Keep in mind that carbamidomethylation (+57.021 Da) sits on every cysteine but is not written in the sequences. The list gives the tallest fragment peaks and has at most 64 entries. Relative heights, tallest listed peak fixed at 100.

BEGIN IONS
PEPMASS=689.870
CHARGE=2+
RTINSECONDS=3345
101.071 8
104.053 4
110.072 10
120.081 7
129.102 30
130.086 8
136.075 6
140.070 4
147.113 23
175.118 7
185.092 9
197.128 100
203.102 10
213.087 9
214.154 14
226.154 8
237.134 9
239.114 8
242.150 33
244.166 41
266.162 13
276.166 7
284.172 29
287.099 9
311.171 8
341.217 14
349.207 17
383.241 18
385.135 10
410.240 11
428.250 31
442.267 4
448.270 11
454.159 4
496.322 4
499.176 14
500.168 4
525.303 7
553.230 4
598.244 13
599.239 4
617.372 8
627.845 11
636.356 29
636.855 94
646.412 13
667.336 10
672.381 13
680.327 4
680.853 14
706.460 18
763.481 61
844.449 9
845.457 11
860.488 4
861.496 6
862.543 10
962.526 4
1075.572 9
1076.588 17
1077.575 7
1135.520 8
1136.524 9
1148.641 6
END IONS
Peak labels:
  110.072 imm. H
  129.102 y1-H2O+
  130.086 y1-NH3+
  147.113 y1+
  203.102 a2+
  213.087 b2-H2O+
  266.162 y2-H2O+
  284.172 y2+
  287.099 int(GDN)
  383.241 y3+
  385.135 b4-H2O+
  496.322 y4+
  499.176 b5-H2O+
  598.244 b6-H2O+
  706.460 y6+
  763.481 y7+
  862.543 y8+
  1148.641 y11+
Potential peptides:
1. ETGDNVGPLIVHK (prob. 99%)
Mods: none
Chemical formula: C60H99N17O20
Cleavages seen: 8 of 12
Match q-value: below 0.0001
Protein match: Iron-binding zinc finger CDGSH type domain-containing protein (NEMVEDRAFT_v1g141604, A7T1B0)
Protein positions: 99-111
Precursor neutral mass: 1377.725 Da
Residues the ladder does not order: E1-T2, G3-N5, P8-L9

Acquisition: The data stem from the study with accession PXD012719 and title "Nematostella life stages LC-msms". Source organism: Nematostella vectensis. Protein cleavage by trypsin. The measurements used Q Exactive as the mass spectrometer and HCD for fragmentation.